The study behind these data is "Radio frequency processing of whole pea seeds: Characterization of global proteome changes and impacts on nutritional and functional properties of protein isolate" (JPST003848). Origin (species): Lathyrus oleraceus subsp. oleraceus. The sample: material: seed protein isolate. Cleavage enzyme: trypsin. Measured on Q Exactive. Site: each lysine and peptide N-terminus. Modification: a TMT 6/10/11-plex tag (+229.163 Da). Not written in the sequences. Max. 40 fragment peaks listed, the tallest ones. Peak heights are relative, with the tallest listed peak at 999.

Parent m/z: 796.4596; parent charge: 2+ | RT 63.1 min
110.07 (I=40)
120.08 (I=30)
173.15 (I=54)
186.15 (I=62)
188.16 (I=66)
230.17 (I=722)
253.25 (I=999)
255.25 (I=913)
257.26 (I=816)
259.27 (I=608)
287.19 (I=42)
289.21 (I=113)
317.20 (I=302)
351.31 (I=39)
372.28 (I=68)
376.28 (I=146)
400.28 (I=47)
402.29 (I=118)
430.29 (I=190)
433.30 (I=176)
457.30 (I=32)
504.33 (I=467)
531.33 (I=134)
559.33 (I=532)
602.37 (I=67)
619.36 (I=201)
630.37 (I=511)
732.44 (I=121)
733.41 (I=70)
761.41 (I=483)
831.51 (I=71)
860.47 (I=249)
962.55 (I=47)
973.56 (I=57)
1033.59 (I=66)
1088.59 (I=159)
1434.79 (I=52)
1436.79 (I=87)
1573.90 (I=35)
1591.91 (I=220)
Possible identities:
- SLEAMVIDAGK: 99%
Formula: C64[13C]8H124N14[15N]2O21S; Monoisotopic mass: 1590.9057 Da; Precursor error: -0.6 ppm; Share of listed intensity explained: 57%; Backbone bonds with an ion: 10 of 10; Neutral mass: 1590.905 Da
Assignments:
376.28,y1+
433.30,y2+
504.33,y3+
619.36,y4+
732.44,y5+
831.51,y6+
962.55,y7+
1033.59,y8+
317.20,b1+
430.29,b2+
559.33,b3+
630.37,b4+
761.41,b5+
860.47,b6+
973.56,b7+
1088.59,b8+
289.21,a1+
402.29,a2+
531.33,a3+
602.37,a4+
733.41,a5+
1591.91,parent+
230.17,tag ion